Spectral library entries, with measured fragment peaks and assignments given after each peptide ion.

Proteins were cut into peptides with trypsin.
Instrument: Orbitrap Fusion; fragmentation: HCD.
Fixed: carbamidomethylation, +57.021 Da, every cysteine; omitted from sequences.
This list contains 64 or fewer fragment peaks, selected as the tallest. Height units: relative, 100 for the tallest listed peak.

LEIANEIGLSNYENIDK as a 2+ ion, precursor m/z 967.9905
120.081 11
129.102 20 y1-H2O
136.076 15 imm(Y)
138.055 10
147.113 14 y1
173.391 17
175.119 12
186.087 11 internal AN
199.144 16
215.139 26 a2
226.082 9 internal NE-H2O
226.118 18
243.134 72 b2
244.092 10 internal NE
256.165 27
262.139 18 y2
288.203 16
299.172 12 internal IAN
315.129 14 internal ANE
339.166 10 internal NEI-H2O
356.218 22 b3
357.177 24 internal NEI
383.194 11
396.605 8
428.214 16 internal EIAN
486.200 13
489.267 20 y4
504.211 12
524.270 23 b5-NH3
536.269 9
541.298 9 b5
557.256 14
616.110 9
618.305 15 y5
653.314 22 b6-NH3
670.339 24 b6
725.358 9
781.371 12 y6
782.049 10
790.379 11 y14²⁺
946.445 51
982.447 37 y8
984.851 8
988.462 10
994.618 10
1059.529 10
1095.530 17 y9
1142.571 10
1152.554 100 y10
1206.570 24
1238.591 14
1239.607 16
1255.666 14
1265.640 47 y11
1319.639 22
1351.100 10
1394.696 12
1579.753 23 y14
1580.730 14
1678.472 9
1823.829 9
1830.065 9
1908.370 9
1938.062 11
ID confidence: very strong, 99%

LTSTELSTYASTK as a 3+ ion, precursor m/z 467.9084
120.081 47
129.102 60 y1-H2O
130.086 26 y1-NH3
136.076 100 imm(Y)
142.123 21
143.082 18
147.113 42 y1
155.082 18
157.133 12
161.092 23 internal TS-CO
171.076 39 internal TS-H2O
173.128 14 internal LS-CO
175.119 20
183.076 13
187.144 57 a2
189.087 36 internal TS
197.128 24 b2-H2O
199.181 10
201.123 16 internal LS
215.139 55 b2
230.150 12 y2-H2O
231.097 21 internal TE
233.128 13
233.165 18
235.108 15 internal YA
237.124 24
243.134 15 internal EL
248.160 31 y2
254.113 9
272.123 15
284.160 11 b3-H2O
300.119 40 internal STE-H2O
318.130 20 internal STE
326.171 11 internal TEL-H2O
335.192 45 y3
344.181 9 internal TEL
367.198 12
373.208 26
383.156 9
385.207 10 b4-H2O
388.220 12 y4-H2O
401.166 14
403.218 10 b4
406.229 71 y4
413.203 10
452.582 29
496.240 25
514.251 28 b5-H2O
532.261 19 b5
548.311 19
569.293 74 y5
629.843 14
652.329 13 y6-H2O
670.340 51 y6
675.405 20
678.370 10
701.420 13
704.325 27
721.352 27
757.371 56 y7
814.502 10
834.434 14
870.457 11 y8
963.476 10
ID confidence: very strong, 99%

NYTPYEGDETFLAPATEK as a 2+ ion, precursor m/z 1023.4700
120.081 8 imm(F)
129.102 13 y1-H2O
136.076 14 imm(Y)
138.055 8
169.098 9 internal AP
173.387 26
175.119 9
226.118 8
233.128 23 internal PY-CO
250.118 29 a2
261.086 31 b2-NH3
261.123 19 internal PY
276.155 9 y2
278.113 63 b2
280.166 8
294.156 8
317.126 8
344.163 9
361.150 8 b3-H2O
377.202 15 y3
379.161 29 b3
390.165 13 internal PYE
423.562 8
434.367 8
448.564 8
544.200 8
545.293 100 y5
548.419 9
562.215 15 internal PYEGD
616.329 35 y6
686.727 8
729.413 13 y7
734.332 9
784.748 8
825.885 17 y15-NH3²⁺
834.393 28 y15²⁺
834.898 32 y15²⁺+i
876.487 15 y8
884.924 8 y16²⁺
893.356 9
944.823 8
954.918 8
977.526 12 y9
995.557 9
1006.106 8
1010.948 8
1025.454 8
1067.139 8
1093.078 7
1105.461 9
1123.488 8
1133.476 9
1200.592 20
1222.118 8
1278.616 21 y12
1359.058 8
1407.669 15 y13
1487.954 9
1550.765 8
1667.239 8
1667.776 33 y15
1684.766 8
1801.799 7
1810.191 8
ID confidence: very strong, 99%

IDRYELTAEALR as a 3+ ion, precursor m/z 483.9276
120.081 40
129.102 14
130.086 6
136.076 30 imm(Y)
143.118 9
145.097 13 internal TA-CO
147.113 9
155.082 7 internal TA-H2O
157.133 11 internal AL-CO
158.092 8 y1-NH3
171.113 5
173.092 18 internal TA
173.128 7
173.387 9
175.119 50 y1
185.128 6 internal AL
187.144 11 internal LT-CO
201.087 13 internal AE
201.123 9 a2
215.139 11 internal LT
228.134 7
255.109 5
271.176 8 y2-NH3
272.124 8 internal AEA
288.203 16 y2
325.169 6
339.166 8 b5²⁺
342.213 10 y3-NH3
359.240 56 y3
381.711 20
385.219 9 b3
421.219 5
423.228 8
446.233 9 b7²⁺
449.215 5 internal RYE
458.748 11
470.270 11 y4-H2O
473.281 13
477.923 6 p-H2O³⁺
478.259 8 p-H2O³⁺+i
488.282 89 y4
536.247 8
548.282 6 b4
559.319 100 y5
564.240 19 internal DRYE
572.351 5
602.826 5 y10-NH3²⁺
611.334 10 y10²⁺
642.358 6 y6-H2O
649.329 21 a5
659.840 7 y11-H2O²⁺
660.370 52 y6
668.845 29 y11²⁺
677.325 98 b5
686.395 9
760.362 11
762.417 11 a6
773.451 8 y7
778.371 11
790.408 34 b6
831.398 5
847.426 5
873.439 12 b7-H2O
891.454 8 b7
ID confidence: very strong, 99%